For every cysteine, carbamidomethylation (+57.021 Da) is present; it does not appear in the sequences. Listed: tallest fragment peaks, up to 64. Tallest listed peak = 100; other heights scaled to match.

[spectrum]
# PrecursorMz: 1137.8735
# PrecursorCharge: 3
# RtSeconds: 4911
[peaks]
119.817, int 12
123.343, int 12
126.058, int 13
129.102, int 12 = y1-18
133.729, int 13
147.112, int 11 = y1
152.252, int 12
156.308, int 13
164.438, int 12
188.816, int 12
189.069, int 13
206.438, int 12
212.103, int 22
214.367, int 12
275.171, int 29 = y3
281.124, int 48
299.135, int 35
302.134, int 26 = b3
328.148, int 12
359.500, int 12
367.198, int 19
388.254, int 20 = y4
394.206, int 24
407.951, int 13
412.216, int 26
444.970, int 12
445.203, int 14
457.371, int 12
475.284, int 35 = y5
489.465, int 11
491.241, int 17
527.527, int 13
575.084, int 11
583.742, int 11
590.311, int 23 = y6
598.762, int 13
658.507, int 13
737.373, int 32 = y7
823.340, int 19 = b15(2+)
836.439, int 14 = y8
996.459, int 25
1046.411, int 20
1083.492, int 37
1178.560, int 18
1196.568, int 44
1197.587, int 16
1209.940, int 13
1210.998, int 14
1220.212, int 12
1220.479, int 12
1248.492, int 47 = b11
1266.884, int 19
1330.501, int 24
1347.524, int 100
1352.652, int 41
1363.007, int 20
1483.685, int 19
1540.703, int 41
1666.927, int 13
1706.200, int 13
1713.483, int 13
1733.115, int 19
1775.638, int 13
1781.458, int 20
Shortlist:
#1 SDVMNNSESHFVPNSLIGMGVLSCVFN[Deamidated]SLAGK [0.90]
Modified residues: deamidation on N27
Theoretical neutral mass: 3410.5945 Da
Backbone bonds with an ion: 10 of 31
Source protein: Peripherin-2 (PRPH2, P23942)
Precursor neutral mass: 3410.599 Da

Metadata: Sample organism: Homo sapiens. Sample conditions: clinical group: histologically normal; time: adult; material: retina; extract: SDS-PAGE gel protein fractionation; method: gel fractionation, LTQ Orbitrap Elite; fraction: 17. The digest was prepared with trypsin. Spectra were acquired by HCD fragmentation.